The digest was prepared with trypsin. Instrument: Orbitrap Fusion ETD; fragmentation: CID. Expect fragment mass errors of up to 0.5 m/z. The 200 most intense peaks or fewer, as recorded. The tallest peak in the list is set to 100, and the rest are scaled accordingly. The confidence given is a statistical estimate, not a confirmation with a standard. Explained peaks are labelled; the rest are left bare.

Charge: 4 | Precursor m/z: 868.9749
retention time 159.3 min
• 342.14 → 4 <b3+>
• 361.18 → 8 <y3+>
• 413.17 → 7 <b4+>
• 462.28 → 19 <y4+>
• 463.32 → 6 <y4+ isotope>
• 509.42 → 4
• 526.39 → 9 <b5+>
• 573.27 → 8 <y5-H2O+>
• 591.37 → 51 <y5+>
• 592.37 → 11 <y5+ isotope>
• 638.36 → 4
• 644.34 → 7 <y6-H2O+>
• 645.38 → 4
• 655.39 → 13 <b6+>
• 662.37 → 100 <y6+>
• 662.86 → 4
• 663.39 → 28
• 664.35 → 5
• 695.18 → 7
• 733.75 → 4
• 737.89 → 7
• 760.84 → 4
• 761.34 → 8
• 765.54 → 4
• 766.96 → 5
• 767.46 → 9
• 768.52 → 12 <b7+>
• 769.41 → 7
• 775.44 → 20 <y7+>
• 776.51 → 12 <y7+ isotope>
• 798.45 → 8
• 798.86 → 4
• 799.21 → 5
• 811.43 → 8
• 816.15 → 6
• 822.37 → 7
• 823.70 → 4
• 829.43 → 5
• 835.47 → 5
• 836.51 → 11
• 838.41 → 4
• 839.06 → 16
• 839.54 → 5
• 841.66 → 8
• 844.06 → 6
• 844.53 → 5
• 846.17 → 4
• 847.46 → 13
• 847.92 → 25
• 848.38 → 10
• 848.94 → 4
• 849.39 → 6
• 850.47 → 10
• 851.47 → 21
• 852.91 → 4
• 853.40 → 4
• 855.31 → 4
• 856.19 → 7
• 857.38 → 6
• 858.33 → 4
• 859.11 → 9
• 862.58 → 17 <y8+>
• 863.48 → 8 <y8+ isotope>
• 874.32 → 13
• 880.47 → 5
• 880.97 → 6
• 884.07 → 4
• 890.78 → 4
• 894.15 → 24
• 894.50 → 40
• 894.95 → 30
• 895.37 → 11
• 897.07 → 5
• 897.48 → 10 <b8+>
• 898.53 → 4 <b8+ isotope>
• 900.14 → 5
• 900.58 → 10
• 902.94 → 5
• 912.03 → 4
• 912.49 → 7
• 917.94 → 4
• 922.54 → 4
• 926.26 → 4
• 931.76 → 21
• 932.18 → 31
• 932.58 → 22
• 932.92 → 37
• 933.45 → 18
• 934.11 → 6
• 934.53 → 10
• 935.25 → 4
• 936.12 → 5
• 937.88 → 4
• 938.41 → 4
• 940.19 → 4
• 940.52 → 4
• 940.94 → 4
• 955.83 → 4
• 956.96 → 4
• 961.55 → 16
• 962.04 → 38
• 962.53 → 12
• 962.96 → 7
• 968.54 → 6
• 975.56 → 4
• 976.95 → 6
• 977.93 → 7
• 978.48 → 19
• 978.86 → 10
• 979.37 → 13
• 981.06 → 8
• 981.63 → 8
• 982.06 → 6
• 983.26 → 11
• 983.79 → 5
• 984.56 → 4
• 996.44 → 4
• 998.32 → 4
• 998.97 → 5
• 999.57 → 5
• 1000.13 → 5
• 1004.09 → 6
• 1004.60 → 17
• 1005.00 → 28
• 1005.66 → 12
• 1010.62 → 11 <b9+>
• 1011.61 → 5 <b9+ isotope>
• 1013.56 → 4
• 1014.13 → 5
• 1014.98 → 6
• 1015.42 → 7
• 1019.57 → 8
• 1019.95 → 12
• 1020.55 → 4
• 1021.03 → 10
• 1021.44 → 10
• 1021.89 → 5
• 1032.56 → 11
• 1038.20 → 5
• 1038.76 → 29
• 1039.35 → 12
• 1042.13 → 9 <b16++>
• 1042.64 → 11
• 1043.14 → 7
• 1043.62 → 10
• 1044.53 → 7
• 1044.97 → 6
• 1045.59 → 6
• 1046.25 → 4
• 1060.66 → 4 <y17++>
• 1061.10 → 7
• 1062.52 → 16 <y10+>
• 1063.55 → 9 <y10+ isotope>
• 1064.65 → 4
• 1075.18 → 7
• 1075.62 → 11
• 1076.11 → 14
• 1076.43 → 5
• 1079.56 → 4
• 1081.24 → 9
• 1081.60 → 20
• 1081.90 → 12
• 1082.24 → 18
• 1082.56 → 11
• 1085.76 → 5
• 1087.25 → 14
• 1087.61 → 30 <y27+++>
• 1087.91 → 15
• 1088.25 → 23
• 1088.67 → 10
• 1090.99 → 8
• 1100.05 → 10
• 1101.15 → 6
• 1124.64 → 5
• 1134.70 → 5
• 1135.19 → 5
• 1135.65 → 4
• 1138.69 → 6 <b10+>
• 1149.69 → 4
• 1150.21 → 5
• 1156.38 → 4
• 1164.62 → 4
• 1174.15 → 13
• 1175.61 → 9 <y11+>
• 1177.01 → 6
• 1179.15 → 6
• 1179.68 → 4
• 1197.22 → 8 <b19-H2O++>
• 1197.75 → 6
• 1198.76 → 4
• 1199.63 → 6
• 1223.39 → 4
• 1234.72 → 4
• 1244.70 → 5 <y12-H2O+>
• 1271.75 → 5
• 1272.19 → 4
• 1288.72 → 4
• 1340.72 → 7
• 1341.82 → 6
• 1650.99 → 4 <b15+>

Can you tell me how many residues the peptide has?
A total of 29 residues.

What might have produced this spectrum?
NVQALEIELQSQLALK(itraq8)QSLEASLAETEGR 0.99